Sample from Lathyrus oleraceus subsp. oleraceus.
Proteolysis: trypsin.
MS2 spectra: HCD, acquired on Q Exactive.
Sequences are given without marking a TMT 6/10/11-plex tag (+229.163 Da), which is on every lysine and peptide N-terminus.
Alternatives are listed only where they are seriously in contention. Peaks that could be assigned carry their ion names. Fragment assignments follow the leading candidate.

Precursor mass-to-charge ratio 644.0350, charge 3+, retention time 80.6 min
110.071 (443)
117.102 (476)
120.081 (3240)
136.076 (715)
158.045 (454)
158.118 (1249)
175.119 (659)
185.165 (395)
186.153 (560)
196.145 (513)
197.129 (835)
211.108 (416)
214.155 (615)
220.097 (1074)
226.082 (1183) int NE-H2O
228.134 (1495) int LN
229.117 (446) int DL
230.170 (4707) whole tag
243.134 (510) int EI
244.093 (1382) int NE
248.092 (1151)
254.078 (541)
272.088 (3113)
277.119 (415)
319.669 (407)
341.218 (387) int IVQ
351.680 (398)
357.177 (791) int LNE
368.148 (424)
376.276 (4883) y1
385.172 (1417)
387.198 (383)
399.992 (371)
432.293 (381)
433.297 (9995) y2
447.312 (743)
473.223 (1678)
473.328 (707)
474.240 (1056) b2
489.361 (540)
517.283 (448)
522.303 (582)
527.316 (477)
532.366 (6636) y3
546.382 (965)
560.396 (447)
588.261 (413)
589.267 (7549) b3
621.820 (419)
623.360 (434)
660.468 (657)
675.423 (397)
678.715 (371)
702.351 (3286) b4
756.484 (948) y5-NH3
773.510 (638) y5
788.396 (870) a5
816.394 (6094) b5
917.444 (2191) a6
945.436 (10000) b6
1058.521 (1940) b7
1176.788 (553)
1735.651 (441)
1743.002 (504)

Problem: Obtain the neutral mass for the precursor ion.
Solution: The calculation (m/z − 1.00728) × 3 returns 1929.083 Da.

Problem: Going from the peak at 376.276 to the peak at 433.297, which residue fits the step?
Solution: A residue mass of 57.021, that of glycine (G), matches the observed gap of 57.021.

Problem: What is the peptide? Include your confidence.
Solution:
1. EDDLNEIVQLVGK 0.99

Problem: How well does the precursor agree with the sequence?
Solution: m/z calculated: 644.0348. Resulting error: +0.4 ppm.

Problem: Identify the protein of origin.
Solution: V-type proton ATPase catalytic subunit A (KIW84_076861, A0A9D4VYX9, Pisum sativum), residues 489 to 501.

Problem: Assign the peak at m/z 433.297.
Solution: m/z 433.297: y2, the last 2 residues (GK), charge 1+.

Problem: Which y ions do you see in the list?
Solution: y1, y2, y3 and y5.